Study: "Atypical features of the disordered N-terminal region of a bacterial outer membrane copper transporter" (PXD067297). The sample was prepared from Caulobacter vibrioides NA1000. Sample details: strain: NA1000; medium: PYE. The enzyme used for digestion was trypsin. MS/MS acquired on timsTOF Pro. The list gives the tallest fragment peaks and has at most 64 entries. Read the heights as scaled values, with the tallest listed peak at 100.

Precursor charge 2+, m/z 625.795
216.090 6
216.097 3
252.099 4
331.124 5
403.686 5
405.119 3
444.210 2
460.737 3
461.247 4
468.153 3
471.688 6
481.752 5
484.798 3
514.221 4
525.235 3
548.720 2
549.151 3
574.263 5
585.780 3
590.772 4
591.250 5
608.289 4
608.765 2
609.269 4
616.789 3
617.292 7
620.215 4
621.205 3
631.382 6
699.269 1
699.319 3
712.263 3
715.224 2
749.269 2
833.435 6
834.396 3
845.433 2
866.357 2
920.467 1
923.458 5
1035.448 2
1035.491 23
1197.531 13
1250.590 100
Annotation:
631.382	y5
833.435	y7
920.467	y8
460.737	y8++
1035.491	y9
216.097	b2
331.124	b3
620.215	b6
616.789	precursor-H2O++
1250.590	precursor
Assignment: SQDSSDQDLKK - 70%; anything else - 30%
Neutral mass: 1249.575 Da